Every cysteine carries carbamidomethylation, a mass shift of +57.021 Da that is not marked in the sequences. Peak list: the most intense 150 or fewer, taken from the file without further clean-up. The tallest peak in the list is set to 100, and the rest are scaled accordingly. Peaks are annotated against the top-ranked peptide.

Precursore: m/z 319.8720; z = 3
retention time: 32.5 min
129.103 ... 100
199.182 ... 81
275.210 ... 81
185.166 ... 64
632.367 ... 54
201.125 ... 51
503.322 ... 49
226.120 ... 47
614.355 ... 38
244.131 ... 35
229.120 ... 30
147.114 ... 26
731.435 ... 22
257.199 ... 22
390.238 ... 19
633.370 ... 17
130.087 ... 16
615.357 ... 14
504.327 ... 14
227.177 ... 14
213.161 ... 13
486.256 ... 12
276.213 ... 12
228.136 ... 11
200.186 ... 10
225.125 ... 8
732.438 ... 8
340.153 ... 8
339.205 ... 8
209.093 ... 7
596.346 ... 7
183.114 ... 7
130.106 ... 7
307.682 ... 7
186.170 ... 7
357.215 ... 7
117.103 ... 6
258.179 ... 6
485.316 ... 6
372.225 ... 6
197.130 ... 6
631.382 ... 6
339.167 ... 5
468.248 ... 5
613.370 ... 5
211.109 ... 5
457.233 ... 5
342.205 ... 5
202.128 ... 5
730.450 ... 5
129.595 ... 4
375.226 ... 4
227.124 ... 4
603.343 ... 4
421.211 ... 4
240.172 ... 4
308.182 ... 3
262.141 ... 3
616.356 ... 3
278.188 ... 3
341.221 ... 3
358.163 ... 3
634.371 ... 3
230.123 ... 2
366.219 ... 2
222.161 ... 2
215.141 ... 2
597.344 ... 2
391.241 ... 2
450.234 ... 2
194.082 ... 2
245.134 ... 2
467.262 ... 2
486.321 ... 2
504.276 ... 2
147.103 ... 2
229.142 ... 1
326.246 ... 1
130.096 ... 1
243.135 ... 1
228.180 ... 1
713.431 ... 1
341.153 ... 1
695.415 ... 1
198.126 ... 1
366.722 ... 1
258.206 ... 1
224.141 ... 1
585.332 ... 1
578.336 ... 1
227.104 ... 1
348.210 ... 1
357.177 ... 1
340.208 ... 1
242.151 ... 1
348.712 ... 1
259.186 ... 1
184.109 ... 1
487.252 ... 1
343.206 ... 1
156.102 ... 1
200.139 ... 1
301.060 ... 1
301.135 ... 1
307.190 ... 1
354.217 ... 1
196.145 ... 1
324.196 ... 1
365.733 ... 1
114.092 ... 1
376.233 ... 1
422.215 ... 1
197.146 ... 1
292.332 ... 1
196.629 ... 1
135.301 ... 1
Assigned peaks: 147.114 = y1 +K, 275.210 = y2 +K, 390.238 = y3 +D, 503.322 = y4 +L, 632.367 = y5 +Q(deam), 731.435 = y6 +V, 366.219 = y6^2, 227.177 = b2 +LI, 326.246 = b3 +V, 129.103 = y1-18, 130.087 = y1-17, 257.199 = y2-18, 258.179 = y2-17, 129.595 = y2-17^2, 372.225 = y3-18, 485.316 = y4-18, 614.355 = y5-18, 307.682 = y5-18^2, 357.215 = y6-18^2, 199.182 = a2, 185.166 = internal-IV-28, 201.125 = internal-VQ(deam)-28, 213.161 = internal-IV, 215.141 = internal-Q(deam)L-28, 229.120 = internal-VQ(deam), 243.135 = internal-Q(deam)L, 244.131 = internal-DK, 342.205 = internal-IVQ(deam), 358.163 = internal-Q(deam)LD, 457.233 = internal-VQ(deam)LD, 486.256 = internal-Q(deam)LDK, 130.096 = y2-17^2 M+1, 186.170 = internal-IV-28 M+1, 200.186 = a2 M+1, 202.128 = internal-VQ(deam)-28 M+1, 228.180 = b2 M+1, 230.123 = internal-VQ(deam) M+1, 245.134 = internal-DK M+1, 259.186 = y2-17 M+1, 276.213 = y2 M+1, 308.182 = y5-18^2 M+1, 343.206 = internal-IVQ(deam) M+1, 366.722 = y6^2 M+1, 391.241 = y3 M+1, 486.321 = y4-18 M+1, 504.327 = y4 M+1, 615.357 = y5-18 M+1, 616.356 = y5-18 M+2, 633.370 = y5 M+1, 634.371 = y5 M+2, 732.438 = y6 M+1
ID: LIVQ(deam)LDKK 99%
Formula: C44H80N10O13 | Monoisotopic mass: 956.5906 Da | Cleavages seen: 6 of 7 | Protein's organism: Homo sapiens

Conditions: Sample organism: Homo sapiens. Proteolysis was carried out with trypsin. The data were collected using HCD fragmentation.